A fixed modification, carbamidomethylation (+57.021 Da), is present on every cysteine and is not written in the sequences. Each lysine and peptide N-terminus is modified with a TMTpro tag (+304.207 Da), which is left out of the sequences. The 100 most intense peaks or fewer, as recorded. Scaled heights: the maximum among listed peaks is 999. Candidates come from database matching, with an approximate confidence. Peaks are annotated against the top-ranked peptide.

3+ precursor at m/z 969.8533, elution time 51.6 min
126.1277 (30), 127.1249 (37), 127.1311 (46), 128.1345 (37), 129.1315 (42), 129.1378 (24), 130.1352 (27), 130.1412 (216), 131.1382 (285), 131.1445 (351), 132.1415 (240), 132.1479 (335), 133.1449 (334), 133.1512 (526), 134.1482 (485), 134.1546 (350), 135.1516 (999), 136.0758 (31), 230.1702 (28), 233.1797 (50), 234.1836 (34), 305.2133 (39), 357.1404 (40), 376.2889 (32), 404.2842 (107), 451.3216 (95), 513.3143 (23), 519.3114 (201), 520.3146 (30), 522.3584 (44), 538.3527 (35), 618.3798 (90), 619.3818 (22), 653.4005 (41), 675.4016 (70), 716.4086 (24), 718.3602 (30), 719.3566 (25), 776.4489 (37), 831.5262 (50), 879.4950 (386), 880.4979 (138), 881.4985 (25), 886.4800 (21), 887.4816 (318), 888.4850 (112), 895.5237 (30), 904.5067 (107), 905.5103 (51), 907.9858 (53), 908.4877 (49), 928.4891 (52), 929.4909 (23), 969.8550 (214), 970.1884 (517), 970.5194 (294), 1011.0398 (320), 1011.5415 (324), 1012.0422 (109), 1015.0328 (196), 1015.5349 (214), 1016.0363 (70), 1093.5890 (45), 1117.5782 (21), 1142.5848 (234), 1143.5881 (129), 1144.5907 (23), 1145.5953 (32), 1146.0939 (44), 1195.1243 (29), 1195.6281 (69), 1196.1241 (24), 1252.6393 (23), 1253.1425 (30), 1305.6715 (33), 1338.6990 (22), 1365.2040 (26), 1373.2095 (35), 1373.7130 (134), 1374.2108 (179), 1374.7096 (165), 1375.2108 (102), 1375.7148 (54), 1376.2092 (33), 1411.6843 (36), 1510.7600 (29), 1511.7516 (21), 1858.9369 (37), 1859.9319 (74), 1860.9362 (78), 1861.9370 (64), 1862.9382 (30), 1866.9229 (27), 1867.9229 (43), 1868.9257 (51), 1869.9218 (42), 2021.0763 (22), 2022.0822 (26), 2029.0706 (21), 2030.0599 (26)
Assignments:
* 451.32 = y1 +K
* 522.36 = y2 +A
* 653.40 = y3 +M
* 879.50 = y5 +PE
* 1093.59 = y7 +VD
* 1305.67 = y9 +PD
* 2021.08 = y15
* 1011.04 = y15++
* 1145.60 = y18++ +GPD
* 1195.12 = y19++ +V
* 1252.64 = y20++ +D
* 404.28 = b1 +V
* 519.31 = b2 +D
* 618.38 = b3 +V
* 675.40 = b4 +G
* 887.48 = b6 +PD
* 907.99 = b14++
* 2029.07 = b16 +VD
* 1015.03 = b16++
* 376.29 = a1
* 969.86 = p+++
* 716.41 = internal-PSLVYR
* 136.08 = imm(Y)
* 305.21 = whole tag
* 126.13 = reporter
* 127.12 = reporter
* 127.13 = reporter
* 128.13 = reporter
* 129.13 = reporter
* 129.14 = reporter
* 130.14 = reporter
* 130.14 = reporter
* 131.14 = reporter
* 131.14 = reporter
* 132.14 = reporter
* 132.15 = reporter
* 133.14 = reporter
* 133.15 = reporter
* 134.15 = reporter
* 134.15 = reporter
* 135.15 = reporter
* 520.31 = b2 M+1
* 619.38 = b3 M+1
* 880.50 = y5 M+1
* 881.50 = y5 M+2
* 888.49 = b6 M+1
* 908.49 = b14++ M+1
* 970.19 = p+++ M+1
* 970.52 = p+++ M+2
* 1011.54 = y15++ M+1
* 1012.04 = y15++ M+2
* 1015.53 = b16++ M+1
* 1016.04 = b16++ M+2
* 1146.09 = y18++ M+1
* 1195.63 = y19++ M+1
* 1196.12 = y19++ M+2
* 1253.14 = y20++ M+1
* 2022.08 = y15 M+1
* 2030.06 = b16 M+1
Best match: VDVGPDPSLVYRPDVDPEMAK
Confidence in the match: firm, 99%
Mods: only the fixed ones | Formula: C117[13C]14H209N27[15N]4O40S | Monoisotopic mass: 2906.5345 Da | Precursor error: +1.2 ppm | Share of listed intensity explained: 79% | From protein: Inositol oxygenase (Miox, Q9QXN5) | Position in protein: 3-23 | Observed mass: 2906.538 Da | Residues the ladder does not order: P5-D6, P7-R12, P13-D14, V15-D16, P17-E18

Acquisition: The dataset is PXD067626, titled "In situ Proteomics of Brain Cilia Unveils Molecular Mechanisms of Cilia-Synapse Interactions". This one is from Mus musculus. Digestion enzyme: trypsin. Ion dissociation was performed by HCD.